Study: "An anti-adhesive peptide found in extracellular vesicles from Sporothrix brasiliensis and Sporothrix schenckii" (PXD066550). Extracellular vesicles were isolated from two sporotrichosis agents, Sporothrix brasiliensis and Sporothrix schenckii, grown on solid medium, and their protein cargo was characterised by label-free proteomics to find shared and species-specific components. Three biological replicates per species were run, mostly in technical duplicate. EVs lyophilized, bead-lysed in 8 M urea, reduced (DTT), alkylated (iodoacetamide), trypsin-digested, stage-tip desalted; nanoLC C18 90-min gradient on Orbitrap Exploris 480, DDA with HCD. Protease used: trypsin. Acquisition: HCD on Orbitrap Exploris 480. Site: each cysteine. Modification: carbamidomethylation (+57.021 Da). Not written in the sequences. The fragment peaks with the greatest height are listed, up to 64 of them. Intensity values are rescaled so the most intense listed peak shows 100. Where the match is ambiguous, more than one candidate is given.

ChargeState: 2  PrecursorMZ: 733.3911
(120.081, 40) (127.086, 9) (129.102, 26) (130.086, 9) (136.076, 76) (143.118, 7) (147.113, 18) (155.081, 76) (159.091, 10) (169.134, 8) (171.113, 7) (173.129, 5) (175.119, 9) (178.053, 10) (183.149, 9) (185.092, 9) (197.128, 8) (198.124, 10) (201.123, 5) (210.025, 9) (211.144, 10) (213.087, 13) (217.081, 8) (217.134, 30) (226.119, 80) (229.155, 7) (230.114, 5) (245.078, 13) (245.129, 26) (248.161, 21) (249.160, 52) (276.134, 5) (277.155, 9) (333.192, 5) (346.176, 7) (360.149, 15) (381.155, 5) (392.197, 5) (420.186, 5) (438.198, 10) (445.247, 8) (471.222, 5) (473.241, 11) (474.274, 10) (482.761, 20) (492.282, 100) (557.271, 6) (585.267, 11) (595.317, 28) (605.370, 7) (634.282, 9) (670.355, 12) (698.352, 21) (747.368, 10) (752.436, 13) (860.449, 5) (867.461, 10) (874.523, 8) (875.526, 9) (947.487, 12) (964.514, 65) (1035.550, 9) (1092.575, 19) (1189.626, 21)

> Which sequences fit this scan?
YLPGAPDFLPFTK
Reliability: 99%

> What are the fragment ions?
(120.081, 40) [imm. F] (127.086, 9) [internal-PG-CO] (129.102, 26) [y_1-H2O] (130.086, 9) [y_1-NH3] (136.076, 76) [imm. Y] (143.118, 7) [n/a] (147.113, 18) [y_1] (155.081, 76) [internal-PG] (159.091, 10) [n/a] (169.134, 8) [n/a] (171.113, 7) [n/a] (173.129, 5) [n/a] (175.119, 9) [n/a] (178.053, 10) [n/a] (183.149, 9) [internal-LP-CO] (185.092, 9) [internal-PD-CO] (197.128, 8) [n/a] (198.124, 10) [n/a] (201.123, 5) [n/a] (210.025, 9) [n/a] (211.144, 10) [internal-LP] (213.087, 13) [internal-PD] (217.081, 8) [n/a] (217.134, 30) [internal-PF-CO] (226.119, 80) [internal-PGA] (229.155, 7) [n/a] (230.114, 5) [n/a] (245.078, 13) [n/a] (245.129, 26) [internal-PF] (248.161, 21) [y_2] (249.160, 52) [a_2] (276.134, 5) [n/a] (277.155, 9) [b_2] (333.192, 5) [n/a] (346.176, 7) [internal-PFT] (360.149, 15) [n/a] (381.155, 5) [n/a] (392.197, 5) [n/a] (420.186, 5) [n/a] (438.198, 10) [internal-PGAPD] (445.247, 8) [n/a] (471.222, 5) [n/a] (473.241, 11) [internal-PDFL] (474.274, 10) [y_4-H2O] (482.761, 20) [y_8^2] (492.282, 100) [y_4] (557.271, 6) [n/a] (585.267, 11) [internal-PGAPDF] (595.317, 28) [y_11^2] (605.370, 7) [y_5] (634.282, 9) [n/a] (670.355, 12) [n/a] (698.352, 21) [n/a] (747.368, 10) [n/a] (752.436, 13) [y_6] (860.449, 5) [n/a] (867.461, 10) [y_7] (874.523, 8) [n/a] (875.526, 9) [n/a] (947.487, 12) [y_8-NH3] (964.514, 65) [y_8] (1035.550, 9) [y_9] (1092.575, 19) [y_10] (1189.626, 21) [y_11]

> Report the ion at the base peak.
At m/z 492.282 the ion is y_4, which denotes the last 4 residues (PFTK), charge 1+.